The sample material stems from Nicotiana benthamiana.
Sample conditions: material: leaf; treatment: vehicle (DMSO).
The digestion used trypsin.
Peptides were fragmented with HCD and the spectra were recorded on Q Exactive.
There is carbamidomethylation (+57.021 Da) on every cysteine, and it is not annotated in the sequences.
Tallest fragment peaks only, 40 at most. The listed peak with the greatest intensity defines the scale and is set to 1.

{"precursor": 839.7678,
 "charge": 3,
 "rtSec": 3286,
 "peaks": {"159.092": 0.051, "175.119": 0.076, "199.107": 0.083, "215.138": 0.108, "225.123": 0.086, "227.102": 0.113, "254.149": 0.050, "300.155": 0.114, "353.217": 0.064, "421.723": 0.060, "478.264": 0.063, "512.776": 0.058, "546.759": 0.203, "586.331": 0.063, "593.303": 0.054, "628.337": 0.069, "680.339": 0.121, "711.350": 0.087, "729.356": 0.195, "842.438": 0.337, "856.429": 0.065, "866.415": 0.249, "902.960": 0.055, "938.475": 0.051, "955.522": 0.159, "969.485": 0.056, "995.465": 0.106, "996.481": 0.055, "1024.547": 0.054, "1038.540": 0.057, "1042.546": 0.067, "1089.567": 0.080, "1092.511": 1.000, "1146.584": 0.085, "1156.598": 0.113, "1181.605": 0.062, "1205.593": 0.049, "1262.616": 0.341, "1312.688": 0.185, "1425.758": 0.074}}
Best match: HLDLSYILSNVGLPEWSSSMIR
Posterior probability: 0.50
Also possible: HLDLSYLLSNVGLPEWSSSMIR (prob. 0.50)
Measured neutral mass: 2516.282 Da
Annotation, taking the likeliest candidate: Imm-W 159.092 | y1 175.119 | int(PE-CO) 199.107 | int(PE) 227.102 | b7^2 421.723 | b8^2 478.264 | b9-H2O^2 512.776 | y9^2 546.759 | y5 593.303 | b11^2 628.337 | y6 680.339 | b6-H2O 711.350 | b6 729.356 | b7 842.438 | y7 866.415 | b8 955.522 | y8 995.465 | b9-H2O 1024.547 | b9 1042.546 | y9 1092.511 | b10 1156.598 | y21-H2O^2 1181.605 | y10 1205.593 | y11 1262.616 | b12 1312.688 | b13 1425.758